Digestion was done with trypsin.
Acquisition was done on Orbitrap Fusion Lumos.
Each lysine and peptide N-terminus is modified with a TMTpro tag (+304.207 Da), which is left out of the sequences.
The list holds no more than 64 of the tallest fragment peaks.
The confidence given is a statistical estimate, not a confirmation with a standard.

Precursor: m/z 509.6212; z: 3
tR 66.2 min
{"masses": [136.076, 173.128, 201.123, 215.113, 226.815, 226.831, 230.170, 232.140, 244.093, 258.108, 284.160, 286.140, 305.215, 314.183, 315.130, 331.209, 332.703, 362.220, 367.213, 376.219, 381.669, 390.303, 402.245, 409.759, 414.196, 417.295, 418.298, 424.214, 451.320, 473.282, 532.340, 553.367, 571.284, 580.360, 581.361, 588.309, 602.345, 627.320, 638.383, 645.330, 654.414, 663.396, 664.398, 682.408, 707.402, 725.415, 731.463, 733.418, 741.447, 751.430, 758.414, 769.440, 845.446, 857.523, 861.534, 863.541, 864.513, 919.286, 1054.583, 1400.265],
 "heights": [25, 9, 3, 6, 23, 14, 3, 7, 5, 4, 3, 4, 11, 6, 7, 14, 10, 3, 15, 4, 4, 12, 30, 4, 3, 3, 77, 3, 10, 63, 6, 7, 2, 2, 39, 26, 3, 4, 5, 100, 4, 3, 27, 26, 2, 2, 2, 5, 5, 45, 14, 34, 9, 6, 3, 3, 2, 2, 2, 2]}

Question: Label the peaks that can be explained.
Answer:
mz,ion
232.14,y2
331.21,y3
402.25,y4
473.28,y5
588.31,y6
645.33,y7
758.41,y8
845.45,y9
418.30,b1
581.36,b2
682.41,b3
769.44,b4
215.11,y2-NH3
314.18,y3-NH3
571.28,y6-NH3
627.32,y7-H2O
664.40,b3-H2O
751.43,b4-H2O
864.51,b5-H2O
390.30,a1
553.37,a2
654.41,a3
741.45,a4
173.13,int(SL-CO)
201.12,int(SL)
244.09,int(GDA)
258.11,int(DAA)
286.14,int(LGD)
315.13,int(GDAA)
136.08,immonium Y
305.22,cleaved tag

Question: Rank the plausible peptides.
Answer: {"LYTSLGDAAVGR": "99%"}